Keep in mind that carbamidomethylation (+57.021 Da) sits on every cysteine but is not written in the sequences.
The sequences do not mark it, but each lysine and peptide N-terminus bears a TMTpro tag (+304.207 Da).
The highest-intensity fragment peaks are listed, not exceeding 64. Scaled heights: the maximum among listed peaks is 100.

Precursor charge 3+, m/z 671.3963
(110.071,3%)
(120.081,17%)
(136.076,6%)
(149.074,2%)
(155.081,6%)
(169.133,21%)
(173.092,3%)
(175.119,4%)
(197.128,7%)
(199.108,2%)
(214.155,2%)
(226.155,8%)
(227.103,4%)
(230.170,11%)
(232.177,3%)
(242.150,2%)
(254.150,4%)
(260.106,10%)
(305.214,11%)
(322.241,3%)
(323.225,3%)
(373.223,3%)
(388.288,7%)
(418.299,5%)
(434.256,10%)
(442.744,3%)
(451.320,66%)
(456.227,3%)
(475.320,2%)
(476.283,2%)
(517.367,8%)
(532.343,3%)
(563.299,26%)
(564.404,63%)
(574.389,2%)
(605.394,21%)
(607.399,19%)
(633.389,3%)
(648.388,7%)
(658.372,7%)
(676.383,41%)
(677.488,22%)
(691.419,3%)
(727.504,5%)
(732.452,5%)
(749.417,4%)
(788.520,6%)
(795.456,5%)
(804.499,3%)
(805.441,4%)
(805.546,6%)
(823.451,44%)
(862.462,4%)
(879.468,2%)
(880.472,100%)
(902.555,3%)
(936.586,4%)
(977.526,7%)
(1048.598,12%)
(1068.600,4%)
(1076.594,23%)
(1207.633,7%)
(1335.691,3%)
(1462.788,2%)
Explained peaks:
451.320	y1 +K
564.404	y2 +L
677.488	y3 +I
805.546	y4 +Q
936.586	y5 +M
434.256	b1 +E
563.299	b2 +E
676.383	b3 +I
823.451	b4 +F
880.472	b5 +G
977.526	b6 +P
1076.594	b7 +V
1207.633	b8 +M
1335.691	b9 +Q
788.520	y4-NH3
658.372	b3-H2O
805.441	b4-H2O
862.462	b5-H2O
648.388	a3
795.456	a4
1048.598	a7
155.081	internal-GP
169.133	internal-PV-CO
197.128	internal-PV
214.155	internal-QI-CO
242.150	internal-QI
254.150	internal-GPV
260.106	internal-MQ
456.227	internal-PVMQ
120.081	immonium F
305.214	intact tag
Likeliest peptide: EEIFGPVMQILK
Probability: 99%
PTMs: only the fixed ones | Monoisotopic mass: 2011.1673 Da | Intensity explained: 78% | Backbone bonds with an ion: 11 of 11 | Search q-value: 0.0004 | Neutral mass: 2011.167 Da | Residues whose order the peaks leave open: none

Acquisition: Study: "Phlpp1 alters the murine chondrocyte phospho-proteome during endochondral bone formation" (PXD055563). Source organism: Mus musculus. Protease used: trypsin. Tandem mass spectra were obtained on Orbitrap Fusion Lumos.